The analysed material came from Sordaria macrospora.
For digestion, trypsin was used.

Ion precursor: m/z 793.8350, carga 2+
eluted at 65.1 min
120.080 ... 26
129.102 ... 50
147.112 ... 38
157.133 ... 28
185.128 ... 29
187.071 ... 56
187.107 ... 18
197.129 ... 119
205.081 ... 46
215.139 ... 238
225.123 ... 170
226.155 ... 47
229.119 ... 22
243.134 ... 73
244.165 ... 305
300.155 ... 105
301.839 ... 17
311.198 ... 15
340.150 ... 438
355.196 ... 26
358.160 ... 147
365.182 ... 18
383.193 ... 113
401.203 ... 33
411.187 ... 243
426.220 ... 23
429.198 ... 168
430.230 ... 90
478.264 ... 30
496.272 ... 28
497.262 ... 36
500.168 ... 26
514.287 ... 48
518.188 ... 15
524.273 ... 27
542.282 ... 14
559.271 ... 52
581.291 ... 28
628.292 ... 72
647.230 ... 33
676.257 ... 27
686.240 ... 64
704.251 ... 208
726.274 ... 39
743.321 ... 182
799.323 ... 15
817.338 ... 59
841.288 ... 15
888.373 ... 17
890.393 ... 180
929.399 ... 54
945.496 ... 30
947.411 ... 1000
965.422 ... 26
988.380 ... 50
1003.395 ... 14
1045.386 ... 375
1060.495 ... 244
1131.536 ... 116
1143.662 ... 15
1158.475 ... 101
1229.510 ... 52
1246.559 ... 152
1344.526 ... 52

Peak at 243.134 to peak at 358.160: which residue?
Delta = 115.026; match: aspartate (D) (residue mass 115.027).

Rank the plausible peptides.
ELDALGFDS[Phospho]EGEPK, high, 99%

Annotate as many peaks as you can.
y1+ (147.112), y2+ (244.165), y4+ (430.230), y5+ (559.271), y6+ (726.274), y7+ (841.288), y9+ (1045.386), y10+ (1158.475), y11+ (1229.510), y12+ (1344.526), b2+ (243.134), b3+ (358.160), b4+ (429.198), b5+ (542.282), y1-H2O+ (129.102), y2-H2O+ (226.155), y3-H2O+ (355.196), y6-H3PO4+ (628.292), y7-H3PO4+ (743.321), y8-H3PO4+ (890.393), y9-H3PO4+ (947.411), y10-H3PO4+ (1060.495), y11-H3PO4+ (1131.536), y12-H3PO4+ (1246.559), b2-H2O+ (225.123), b3-H2O+ (340.150), b4-H2O+ (411.187), b5-H2O+ (524.273), b6-H2O+ (581.291), a2+ (215.139), a4+ (401.203), a5+ (514.287), internal AL-CO (157.133), internal AL (185.128), internal DA (187.071), internal LD (229.119), internal LDA (300.155), imm. F (120.080)

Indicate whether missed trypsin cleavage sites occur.
Missed cleavages: none.

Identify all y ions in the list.
y1, y2, y4, y5, y6, y7, y9, y10, y11 and y12.

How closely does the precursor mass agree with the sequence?
Calculated m/z: 793.8347; error: +0.3 ppm.